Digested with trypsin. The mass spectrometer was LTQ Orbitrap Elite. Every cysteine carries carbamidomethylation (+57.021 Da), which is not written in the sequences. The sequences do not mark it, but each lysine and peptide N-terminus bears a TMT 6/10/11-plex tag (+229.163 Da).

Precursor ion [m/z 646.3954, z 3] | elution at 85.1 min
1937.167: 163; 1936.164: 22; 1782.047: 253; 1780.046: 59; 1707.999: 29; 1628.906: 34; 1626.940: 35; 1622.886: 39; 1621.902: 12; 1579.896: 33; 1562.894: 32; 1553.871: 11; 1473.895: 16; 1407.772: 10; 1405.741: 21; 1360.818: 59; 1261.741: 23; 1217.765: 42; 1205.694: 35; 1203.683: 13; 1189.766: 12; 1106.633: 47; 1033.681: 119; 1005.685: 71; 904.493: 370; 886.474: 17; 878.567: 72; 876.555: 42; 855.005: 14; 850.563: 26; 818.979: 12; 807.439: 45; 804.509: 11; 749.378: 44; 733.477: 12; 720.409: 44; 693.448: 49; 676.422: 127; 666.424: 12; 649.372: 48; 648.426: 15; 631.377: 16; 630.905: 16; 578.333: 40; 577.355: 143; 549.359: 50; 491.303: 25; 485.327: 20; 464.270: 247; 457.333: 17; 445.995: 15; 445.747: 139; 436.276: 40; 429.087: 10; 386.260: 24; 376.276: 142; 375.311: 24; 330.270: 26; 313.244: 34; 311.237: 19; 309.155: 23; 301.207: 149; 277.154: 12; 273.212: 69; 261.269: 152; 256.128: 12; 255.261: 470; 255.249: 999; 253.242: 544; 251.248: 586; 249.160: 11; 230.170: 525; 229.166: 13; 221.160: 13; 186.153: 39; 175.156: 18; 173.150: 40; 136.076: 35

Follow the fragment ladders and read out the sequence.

Precursor at m/z 646.3954 and 3+, hence neutral mass 1936.164 Da.

y series | from C-terminus | start H2O + H+ (19.018):
y1 376.276: +357.258 = K(+229.16)
y2 491.303: +115.027 = D
y3 578.333: +87.030 = S
y4 649.372: +71.039 = A
y5 720.409: +71.037 = A
y6 807.439: +87.030 = S
y7 904.493: +97.054 = P
y8 1261.741: +357.248 = K(+229.16)
y9 1360.818: +99.077 = V
y10 1473.895: +113.077 = L/I
Whole peptide (MH+) minus the last y ion: 463.28 = a gap consistent with A + Y, or F + S, or H + P, after taking off the terminal +229.16

b series read N-terminus first; origin at a proton (1.007):
b1 301.207: +300.200 = A with the terminal +229.16
b2 464.270: +163.063 = Y
b3 577.355: +113.085 = L/I
b4 676.422: +99.067 = V
b5 1033.681: +357.259 = K(+229.16)
b7 1217.765: +184.084 = a gap consistent with P + S

Match: AYIVKPSAASDK, calculated mass 1936.160 Da. Caveat: nothing in these steps tells L from I.

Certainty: very high, 99%
Identified fragments: 376.28 y1; 491.30 y2; 578.33 y3; 649.37 y4; 720.41 y5; 807.44 y6; 904.49 y7; 1261.74 y8; 631.38 y8²⁺; 1360.82 y9; 1473.90 y10; 301.21 b1; 464.27 b2; 577.36 b3; 676.42 b4; 1033.68 b5; 1217.77 b7; 273.21 a1; 436.28 a2; 549.36 a3; 648.43 a4; 1005.69 a5; 1189.77 a7; 1937.17 prec; 256.13 int(PSA); 733.48 int(YIVK); 136.08 immonium Y; 230.17 intact tag